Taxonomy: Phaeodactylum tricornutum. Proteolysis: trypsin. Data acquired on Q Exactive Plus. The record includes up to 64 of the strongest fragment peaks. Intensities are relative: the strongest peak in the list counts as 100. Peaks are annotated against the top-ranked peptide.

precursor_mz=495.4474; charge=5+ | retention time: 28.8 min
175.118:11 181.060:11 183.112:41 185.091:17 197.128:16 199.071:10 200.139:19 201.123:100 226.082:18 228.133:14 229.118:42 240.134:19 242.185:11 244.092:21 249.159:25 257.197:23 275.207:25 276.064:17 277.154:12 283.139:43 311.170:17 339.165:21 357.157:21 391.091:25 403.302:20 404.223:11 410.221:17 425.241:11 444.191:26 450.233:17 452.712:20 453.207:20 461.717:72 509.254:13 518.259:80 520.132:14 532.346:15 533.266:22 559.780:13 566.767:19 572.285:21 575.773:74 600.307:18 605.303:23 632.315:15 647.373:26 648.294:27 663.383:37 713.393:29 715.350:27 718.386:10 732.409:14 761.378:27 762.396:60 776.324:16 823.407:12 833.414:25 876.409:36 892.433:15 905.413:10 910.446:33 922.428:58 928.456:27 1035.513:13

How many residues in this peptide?
21 amino acid residues.

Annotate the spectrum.
275.207,y2+
403.302,y3+
532.346,y4+
647.373,y5+
762.396,y6+
922.428,y7+
461.717,y7++
1035.513,y8+
518.259,y8++
575.773,y9++
632.315,y10++
244.092,b2+
928.456,b8+
257.197,y2-H2O+
452.712,y7-H2O++
453.207,y7-NH3++
509.254,y8-H2O++
566.767,y9-H2O++
226.082,b2-H2O+
339.165,b3-H2O+
663.383,b6-H2O+
823.407,b7-H2O+
910.446,b8-H2O+
185.091,internal SP
197.128,internal PV
200.139,internal NL-CO
201.123,internal LD-CO
228.133,internal NL
229.118,internal LD
242.185,internal LK
276.064,internal C(+57.02)D
283.139,internal PAN
357.157,internal PVC(+57.02)
391.091,internal C(+57.02)DD
444.191,internal PVC(+57.02)S
520.132,internal C(+57.02)DDE

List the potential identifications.
1. ENLKPVC(+57.02)SPANLDLC(+57.02)DDEKKK, probability 99%

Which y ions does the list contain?
y2, y3, y4, y5, y6, y7, y8, y9 and y10.

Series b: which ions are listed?
b2 and b8.

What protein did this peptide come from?
Thioredoxin domain-containing protein (PTTT1_LOCUS926, A0A8J9T430), residues 76 to 96.

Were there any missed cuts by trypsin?
The peptide has 2, after K19 and K20.